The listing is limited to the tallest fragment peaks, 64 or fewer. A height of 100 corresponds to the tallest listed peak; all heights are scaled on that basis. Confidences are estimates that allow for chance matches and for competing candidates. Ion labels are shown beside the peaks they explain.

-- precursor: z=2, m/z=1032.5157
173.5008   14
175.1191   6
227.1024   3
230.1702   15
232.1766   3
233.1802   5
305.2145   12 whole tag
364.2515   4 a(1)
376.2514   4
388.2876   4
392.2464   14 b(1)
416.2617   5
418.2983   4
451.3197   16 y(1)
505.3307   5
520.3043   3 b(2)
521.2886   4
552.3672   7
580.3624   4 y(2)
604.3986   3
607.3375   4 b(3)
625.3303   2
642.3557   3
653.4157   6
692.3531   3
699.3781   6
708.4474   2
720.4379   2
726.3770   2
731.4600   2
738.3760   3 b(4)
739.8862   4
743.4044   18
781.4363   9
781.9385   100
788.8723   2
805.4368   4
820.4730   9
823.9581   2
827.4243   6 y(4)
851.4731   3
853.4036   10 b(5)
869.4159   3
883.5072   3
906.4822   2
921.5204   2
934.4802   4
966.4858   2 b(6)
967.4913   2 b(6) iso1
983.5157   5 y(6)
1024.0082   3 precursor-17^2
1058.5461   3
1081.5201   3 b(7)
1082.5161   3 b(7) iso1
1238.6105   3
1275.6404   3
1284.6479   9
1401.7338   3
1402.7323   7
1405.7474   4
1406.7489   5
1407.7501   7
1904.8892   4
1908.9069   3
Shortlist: {"[+304.2071]-SQSMDIDGVSC[+57.0215]EK[+304.2071]": "near certain, 99%"}
Molecular formula: C72[13C]14H144N18[15N]4O31S2 | Theoretical neutral mass: 2063.0160 Da | Precursor mass error: +0.4 ppm | Cleavages seen: 10 of 12 | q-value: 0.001 | Stretches of unproven order: G8-V9, S10-C11

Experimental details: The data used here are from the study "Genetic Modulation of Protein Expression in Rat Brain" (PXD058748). Sample source (organism): Rattus norvegicus. Sample details: material: whole brain. The peptides come from proteins digested with trypsin. Fragmentation: HCD; instrument: Orbitrap Fusion.